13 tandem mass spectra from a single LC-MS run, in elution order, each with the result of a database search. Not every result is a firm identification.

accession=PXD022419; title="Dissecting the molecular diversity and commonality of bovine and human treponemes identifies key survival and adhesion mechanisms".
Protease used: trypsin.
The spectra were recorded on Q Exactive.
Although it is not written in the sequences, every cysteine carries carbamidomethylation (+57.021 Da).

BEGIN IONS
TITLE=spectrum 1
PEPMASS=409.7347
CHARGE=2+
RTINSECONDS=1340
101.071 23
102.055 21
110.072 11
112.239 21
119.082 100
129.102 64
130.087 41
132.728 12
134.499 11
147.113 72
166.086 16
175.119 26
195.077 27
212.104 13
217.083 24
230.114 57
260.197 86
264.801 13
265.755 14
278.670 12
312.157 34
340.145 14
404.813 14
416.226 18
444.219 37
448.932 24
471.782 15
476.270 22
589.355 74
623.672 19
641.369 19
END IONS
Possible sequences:
1. TQISEIK - 0.85
Elemental formula: C35H63N9O13
Precursor error: +0.4 ppm
Share of listed intensity explained: 50%
Observed mass: 817.455 Da
Order taken from the database: T1-Q2, S4-E5
Fragment annotation: 101.07 imm Q | 102.06 imm E | 129.10 y1-H2O | 130.09 y1-NH3 | 147.11 y1 | 212.10 b2-H2O | 230.11 b2 | 260.20 y2 | 476.27 y4 | 589.36 y5

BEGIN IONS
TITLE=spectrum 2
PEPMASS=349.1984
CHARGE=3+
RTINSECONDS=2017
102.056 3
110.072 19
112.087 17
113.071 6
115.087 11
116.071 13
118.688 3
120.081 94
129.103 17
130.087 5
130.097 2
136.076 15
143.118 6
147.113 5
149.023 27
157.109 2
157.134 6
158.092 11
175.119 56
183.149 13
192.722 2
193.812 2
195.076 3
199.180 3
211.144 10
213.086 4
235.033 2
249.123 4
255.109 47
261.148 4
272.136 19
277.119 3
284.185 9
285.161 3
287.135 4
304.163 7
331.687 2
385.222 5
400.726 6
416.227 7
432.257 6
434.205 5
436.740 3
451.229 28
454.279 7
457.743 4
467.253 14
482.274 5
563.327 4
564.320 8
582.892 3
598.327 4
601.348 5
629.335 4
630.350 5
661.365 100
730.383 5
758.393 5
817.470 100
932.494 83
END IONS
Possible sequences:
1. DLPRIFER - 0.90
Elemental formula: C47H76N14O13
Precursor error: +1.7 ppm
Share of listed intensity explained: 40%
Observed mass: 1044.573 Da
Order taken from the database: D1-L2, P3-R4
Fragment annotation: 102.06 imm E | 112.09 imm R-NH3 | 120.08 imm F | 157.11 y1-H2O | 158.09 y1-NH3 | 175.12 y1 | 287.14 y2-NH3 | 304.16 y2 | 400.73 y6-NH3++ | 434.21 y3-NH3 | 451.23 y3 | 454.28 a4 | 482.27 b4 | 564.32 y4 | 817.47 y6

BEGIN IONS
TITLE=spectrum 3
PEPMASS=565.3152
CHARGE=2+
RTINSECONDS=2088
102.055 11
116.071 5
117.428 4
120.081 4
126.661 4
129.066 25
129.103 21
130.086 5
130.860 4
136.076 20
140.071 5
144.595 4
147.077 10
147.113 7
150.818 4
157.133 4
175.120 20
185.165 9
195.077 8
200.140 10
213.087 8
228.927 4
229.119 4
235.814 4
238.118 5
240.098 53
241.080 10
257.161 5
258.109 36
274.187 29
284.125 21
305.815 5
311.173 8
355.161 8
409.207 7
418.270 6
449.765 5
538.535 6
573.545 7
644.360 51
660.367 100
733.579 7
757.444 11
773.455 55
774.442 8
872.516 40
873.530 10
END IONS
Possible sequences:
1. EQVIGTVEVR - 0.85
Elemental formula: C48H84N14O17
Precursor error: +1.7 ppm
Share of listed intensity explained: 52%
Observed mass: 1128.616 Da
Order taken from the database: E1-Q2, G5-E8
Fragment annotation: 102.06 a1 | 175.12 y1 | 229.12 internal-VE | 240.10 b2-H2O | 241.08 b2-NH3 | 257.16 y2-NH3 | 258.11 b2 | 274.19 y2 | 660.37 y6 | 773.46 y7 | 872.52 y8

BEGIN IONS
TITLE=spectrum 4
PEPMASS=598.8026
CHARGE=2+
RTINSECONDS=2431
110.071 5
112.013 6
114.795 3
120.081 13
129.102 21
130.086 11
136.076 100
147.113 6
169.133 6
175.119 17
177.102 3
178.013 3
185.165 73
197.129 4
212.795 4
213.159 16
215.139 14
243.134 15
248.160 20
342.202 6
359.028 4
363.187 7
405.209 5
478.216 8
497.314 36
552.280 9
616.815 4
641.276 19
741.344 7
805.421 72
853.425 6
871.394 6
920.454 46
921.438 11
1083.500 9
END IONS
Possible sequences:
1. IYDGPVFTER - 0.95
Elemental formula: C55H81N13O17
Precursor error: +2.8 ppm
Share of listed intensity explained: 47%
Observed mass: 1195.591 Da
Order taken from the database: G4-V6, T8-E9
Fragment annotation: 120.08 imm F | 136.08 imm Y | 169.13 internal-PV-CO | 175.12 y1 | 197.13 internal-PV | 405.21 y3 | 552.28 y4 | 805.42 y7 | 920.45 y8 | 1083.50 y9
Apparently also in the isolation window: VIEIVYDDTK [z=2] - 147.11 y1 | 213.16 b2 | 248.16 y2 | 342.20 b3 | 363.19 y3 | 478.22 y4 | 641.28 y5 | 853.43 y7

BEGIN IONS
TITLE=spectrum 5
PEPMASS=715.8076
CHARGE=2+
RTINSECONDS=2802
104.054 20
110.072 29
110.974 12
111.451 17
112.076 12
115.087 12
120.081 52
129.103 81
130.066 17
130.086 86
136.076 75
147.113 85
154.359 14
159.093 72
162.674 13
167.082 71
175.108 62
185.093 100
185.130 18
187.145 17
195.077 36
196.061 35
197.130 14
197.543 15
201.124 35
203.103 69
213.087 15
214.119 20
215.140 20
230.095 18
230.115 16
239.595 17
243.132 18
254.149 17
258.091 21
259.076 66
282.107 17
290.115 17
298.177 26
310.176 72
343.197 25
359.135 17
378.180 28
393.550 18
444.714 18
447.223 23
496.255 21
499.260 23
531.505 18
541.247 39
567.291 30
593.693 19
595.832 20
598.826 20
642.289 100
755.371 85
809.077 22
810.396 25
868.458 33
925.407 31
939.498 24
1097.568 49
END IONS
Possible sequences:
1. EM(ox)TQDGWAWYK - 0.90
Elemental formula: C65H87N15O20S
Precursor error: +2.4 ppm
Share of listed intensity explained: 38%
Observed mass: 1429.601 Da
Order taken from the database: E1-Q4, G6-W7
Fragment annotation: 104.05 imm M | 129.10 y1-H2O | 130.09 y1-NH3 | 136.08 imm Y | 147.11 y1 | 159.09 imm W | 213.09 b2-CH4SO | 259.08 b2-H2O | 310.18 y2 | 359.14 internal-DGW | 496.26 y3 | 567.29 y4 | 642.29 y10-H2O++ | 810.40 y6 | 925.41 y7

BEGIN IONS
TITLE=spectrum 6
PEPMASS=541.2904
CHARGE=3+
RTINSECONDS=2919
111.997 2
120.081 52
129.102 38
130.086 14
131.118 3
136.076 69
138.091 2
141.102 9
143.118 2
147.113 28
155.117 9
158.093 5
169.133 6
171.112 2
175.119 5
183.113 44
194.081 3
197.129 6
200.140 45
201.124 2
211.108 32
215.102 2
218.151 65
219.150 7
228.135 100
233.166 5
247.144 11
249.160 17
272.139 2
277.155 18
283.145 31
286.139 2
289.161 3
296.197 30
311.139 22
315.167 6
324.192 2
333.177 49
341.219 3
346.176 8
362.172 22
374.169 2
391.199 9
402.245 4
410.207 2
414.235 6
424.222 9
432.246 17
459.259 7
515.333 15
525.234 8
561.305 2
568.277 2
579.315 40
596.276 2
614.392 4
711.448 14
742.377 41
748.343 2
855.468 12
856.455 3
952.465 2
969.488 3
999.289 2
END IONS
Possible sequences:
1. KCPFTNYPVILGGR - 0.90
Elemental formula: C74H116N20O19S
Precursor error: +2.9 ppm
Share of listed intensity explained: 17%
Observed mass: 1620.849 Da
Order taken from the database: K1-N6
Fragment annotation: 120.08 imm F | 136.08 imm Y | 158.09 y1-NH3 | 175.12 y1 | 289.16 y3 | 402.25 y4 | 515.33 y5 | 614.39 y6 | 711.45 y7 | 748.34 b6
Apparently also in the isolation window: LNIYFVDAK [z=2] - 147.11 y1 | 218.15 y2 | 228.14 b2 | 333.18 y3 | 341.22 b3 | 432.25 y4 | 579.32 y5 | 742.38 y6

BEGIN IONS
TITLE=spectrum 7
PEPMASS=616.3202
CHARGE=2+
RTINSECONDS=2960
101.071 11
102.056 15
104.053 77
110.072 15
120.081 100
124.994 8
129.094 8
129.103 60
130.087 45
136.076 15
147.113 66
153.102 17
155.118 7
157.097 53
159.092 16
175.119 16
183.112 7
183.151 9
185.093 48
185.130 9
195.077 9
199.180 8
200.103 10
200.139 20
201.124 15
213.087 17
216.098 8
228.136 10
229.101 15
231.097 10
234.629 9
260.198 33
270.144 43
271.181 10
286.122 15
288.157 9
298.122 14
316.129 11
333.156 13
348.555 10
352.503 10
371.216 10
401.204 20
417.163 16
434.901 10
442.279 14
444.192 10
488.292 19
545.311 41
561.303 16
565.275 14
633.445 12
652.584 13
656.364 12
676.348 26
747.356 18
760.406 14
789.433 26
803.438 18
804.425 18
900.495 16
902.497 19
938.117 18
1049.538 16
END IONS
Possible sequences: unknown
Observed mass: 1230.626 Da
Some peaks fit a peptide that may have been co-isolated: SPMQIMGPMIK [z=2] - 147.11 y1 | 185.09 b2 | 260.20 y2 | 444.19 b4 | 488.29 y4 | 545.31 y5 | 676.35 y6 | 789.43 y7

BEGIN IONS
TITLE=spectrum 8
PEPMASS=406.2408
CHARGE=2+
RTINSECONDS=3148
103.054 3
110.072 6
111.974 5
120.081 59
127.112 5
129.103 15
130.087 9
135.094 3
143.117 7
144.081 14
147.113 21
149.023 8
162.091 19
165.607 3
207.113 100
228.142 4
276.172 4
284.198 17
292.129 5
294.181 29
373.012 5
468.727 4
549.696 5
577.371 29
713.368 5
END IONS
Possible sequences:
1. SFGLLFK - 0.80
Observed mass: 810.467 Da
Fragment annotation: 120.08 imm F | 129.10 y1-H2O | 130.09 y1-NH3 | 147.11 y1 | 207.11 a2 | 276.17 y2-H2O | 284.20 internal-GLL | 292.13 b3 | 294.18 y2 | 577.37 y5

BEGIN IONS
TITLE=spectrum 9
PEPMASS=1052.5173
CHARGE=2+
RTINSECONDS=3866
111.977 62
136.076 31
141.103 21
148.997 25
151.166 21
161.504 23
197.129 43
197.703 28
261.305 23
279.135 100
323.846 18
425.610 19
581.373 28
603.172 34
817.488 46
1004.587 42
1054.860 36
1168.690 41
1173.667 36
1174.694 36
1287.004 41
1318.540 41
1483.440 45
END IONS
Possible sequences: unidentified
Observed mass: 2103.020 Da

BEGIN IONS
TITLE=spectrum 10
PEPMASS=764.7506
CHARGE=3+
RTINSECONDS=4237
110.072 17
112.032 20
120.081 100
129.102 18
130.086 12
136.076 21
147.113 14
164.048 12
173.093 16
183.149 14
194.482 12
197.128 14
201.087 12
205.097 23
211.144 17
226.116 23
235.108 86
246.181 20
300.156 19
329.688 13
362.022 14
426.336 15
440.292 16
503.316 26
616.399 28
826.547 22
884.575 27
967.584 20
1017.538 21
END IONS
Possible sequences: unidentified
Observed mass: 2291.230 Da

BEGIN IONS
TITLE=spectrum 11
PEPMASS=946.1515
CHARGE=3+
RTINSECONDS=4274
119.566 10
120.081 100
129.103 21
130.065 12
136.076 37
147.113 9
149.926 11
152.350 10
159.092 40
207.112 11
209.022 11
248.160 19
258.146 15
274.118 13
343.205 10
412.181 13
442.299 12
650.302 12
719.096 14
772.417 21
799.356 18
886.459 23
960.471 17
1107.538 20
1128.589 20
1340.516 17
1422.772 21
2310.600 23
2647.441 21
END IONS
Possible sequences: unassigned
Observed mass: 2835.433 Da

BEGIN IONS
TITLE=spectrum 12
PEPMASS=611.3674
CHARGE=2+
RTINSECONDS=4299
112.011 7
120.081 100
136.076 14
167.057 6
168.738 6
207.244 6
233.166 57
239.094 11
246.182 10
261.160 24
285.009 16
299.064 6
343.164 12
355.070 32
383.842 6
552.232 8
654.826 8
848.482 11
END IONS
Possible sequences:
1. FLLFIDNLVK - 0.60
Observed mass: 1220.720 Da
Fragment annotation: 120.08 imm F | 233.17 a2 | 246.18 y2 | 261.16 b2 | 343.16 internal-IDN | 848.48 y7

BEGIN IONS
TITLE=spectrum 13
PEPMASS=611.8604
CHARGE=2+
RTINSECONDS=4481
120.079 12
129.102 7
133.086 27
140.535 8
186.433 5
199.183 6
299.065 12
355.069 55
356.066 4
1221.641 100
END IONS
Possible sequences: none found
Observed mass: 1221.706 Da